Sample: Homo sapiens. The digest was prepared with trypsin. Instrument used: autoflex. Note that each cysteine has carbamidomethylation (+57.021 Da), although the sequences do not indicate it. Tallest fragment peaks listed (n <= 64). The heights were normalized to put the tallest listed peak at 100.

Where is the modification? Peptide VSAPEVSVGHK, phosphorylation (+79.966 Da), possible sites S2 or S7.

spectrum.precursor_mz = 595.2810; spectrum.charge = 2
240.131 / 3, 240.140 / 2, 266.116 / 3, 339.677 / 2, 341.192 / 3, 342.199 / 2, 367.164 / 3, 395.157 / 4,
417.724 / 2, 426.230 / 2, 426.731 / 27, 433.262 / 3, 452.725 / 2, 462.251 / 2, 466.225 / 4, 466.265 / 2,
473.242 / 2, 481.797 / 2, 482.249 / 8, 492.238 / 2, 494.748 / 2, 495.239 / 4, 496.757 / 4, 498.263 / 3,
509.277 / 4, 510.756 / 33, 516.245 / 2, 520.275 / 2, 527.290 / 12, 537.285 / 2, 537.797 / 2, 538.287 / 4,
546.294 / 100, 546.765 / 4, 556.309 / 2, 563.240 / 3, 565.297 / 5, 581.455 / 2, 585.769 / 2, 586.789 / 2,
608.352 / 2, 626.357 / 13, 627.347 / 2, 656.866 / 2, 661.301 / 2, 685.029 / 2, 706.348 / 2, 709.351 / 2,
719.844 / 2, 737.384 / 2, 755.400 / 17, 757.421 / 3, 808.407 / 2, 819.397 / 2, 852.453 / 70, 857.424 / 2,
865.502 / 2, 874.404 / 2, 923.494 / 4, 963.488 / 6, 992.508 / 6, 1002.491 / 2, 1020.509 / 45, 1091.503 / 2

The modification resides on S2; written in full, VS(ph)APEVSVGHK. It is S2, and not S7, that fits y_8++ at 426.731, y_7 at 755.400 and y_8 at 852.453.

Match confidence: high
Peak labels: b_3-H3PO4 240.131, y_3 341.192, y_8-H2O++ 417.724, y_8++ 426.731, y_9++ 462.251, b_5-H3PO4 466.225, b_10-H3PO4++ 473.242, y_10-H3PO4++ 496.757, y_5-H2O 509.277, y_5 527.290, precursor-H3PO4++ 546.294, b_6-H3PO4 565.297, y_6-H2O 608.352, y_6 626.357, y_7-H2O 737.384, y_7 755.400, b_9-H3PO4 808.407, y_8 852.453, y_9 923.494, y_10-H3PO4 992.508